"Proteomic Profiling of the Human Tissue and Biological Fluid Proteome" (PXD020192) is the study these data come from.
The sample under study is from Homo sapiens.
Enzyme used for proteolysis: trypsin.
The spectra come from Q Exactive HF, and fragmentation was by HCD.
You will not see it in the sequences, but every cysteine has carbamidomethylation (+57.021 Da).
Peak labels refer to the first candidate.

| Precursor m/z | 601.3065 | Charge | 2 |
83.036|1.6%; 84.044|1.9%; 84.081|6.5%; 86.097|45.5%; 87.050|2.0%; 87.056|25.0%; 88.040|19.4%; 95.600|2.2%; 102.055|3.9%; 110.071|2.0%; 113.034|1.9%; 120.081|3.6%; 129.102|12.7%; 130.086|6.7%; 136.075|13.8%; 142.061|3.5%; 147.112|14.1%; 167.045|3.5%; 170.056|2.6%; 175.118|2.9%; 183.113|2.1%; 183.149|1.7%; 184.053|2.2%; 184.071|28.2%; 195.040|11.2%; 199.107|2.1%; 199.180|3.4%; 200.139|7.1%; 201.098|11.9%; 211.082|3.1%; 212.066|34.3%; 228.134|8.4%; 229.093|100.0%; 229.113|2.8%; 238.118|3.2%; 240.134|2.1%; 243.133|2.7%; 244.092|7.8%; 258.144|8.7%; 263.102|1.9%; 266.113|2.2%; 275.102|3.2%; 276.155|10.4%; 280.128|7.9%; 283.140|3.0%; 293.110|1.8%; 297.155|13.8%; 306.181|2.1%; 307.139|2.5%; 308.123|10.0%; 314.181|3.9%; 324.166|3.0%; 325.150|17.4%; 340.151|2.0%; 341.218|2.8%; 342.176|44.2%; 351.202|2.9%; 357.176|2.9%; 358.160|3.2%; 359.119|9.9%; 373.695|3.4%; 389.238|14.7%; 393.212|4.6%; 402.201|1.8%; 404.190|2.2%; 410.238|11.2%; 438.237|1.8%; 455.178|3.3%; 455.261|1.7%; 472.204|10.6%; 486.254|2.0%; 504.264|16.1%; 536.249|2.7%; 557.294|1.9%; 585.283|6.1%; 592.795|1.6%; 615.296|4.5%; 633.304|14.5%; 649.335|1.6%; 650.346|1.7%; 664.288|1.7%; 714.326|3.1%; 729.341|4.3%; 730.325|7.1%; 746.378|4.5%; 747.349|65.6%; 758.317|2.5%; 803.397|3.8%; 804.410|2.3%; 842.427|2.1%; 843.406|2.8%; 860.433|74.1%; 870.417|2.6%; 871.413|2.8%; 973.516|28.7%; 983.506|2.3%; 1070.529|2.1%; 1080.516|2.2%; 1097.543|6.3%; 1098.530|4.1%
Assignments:
* 84.044 = imm E-H2O
* 84.081 = imm K-NH3
* 86.097 = imm L/I
* 87.056 = a1
* 88.040 = imm D
* 102.055 = imm E
* 129.102 = y1-H2O
* 130.086 = y1-NH3
* 147.112 = y1
* 200.139 = internal NL-CO
* 201.098 = a2
* 211.082 = b2-H2O
* 212.066 = b2-NH3
* 228.134 = internal NL
* 229.093 = b2
* 243.133 = internal LE
* 244.092 = internal NE
* 258.144 = y2-H2O
* 276.155 = y2
* 314.181 = a3
* 324.166 = b3-H2O
* 325.150 = b3-NH3
* 340.151 = internal EDL-H2O
* 341.218 = internal NLL
* 342.176 = b3
* 357.176 = internal LNE
* 358.160 = internal EDL
* 359.119 = internal NED
* 389.238 = y3
* 438.237 = b4-NH3
* 455.261 = b4
* 472.204 = internal LNED
* 486.254 = y4-H2O
* 504.264 = y4
* 592.795 = p-NH3++
* 615.296 = y5-H2O
* 633.304 = y5
* 729.341 = y6-H2O
* 730.325 = y6-NH3
* 747.349 = y6
* 842.427 = y7-H2O
* 843.406 = y7-NH3
* 860.433 = y7
* 973.516 = y8
* 1070.529 = y9-NH3
Proposed peptides:
- NNLLNEDLEK (near certain)
Theoretical neutral mass: 1200.5986 Da
Protein: Protein kinase C and casein kinase substrate in neurons protein 1 (PACSIN1, Q9BY11)
Protein's organism: Homo sapiens
Observed mass: 1200.598 Da
Residues the ladder does not order: none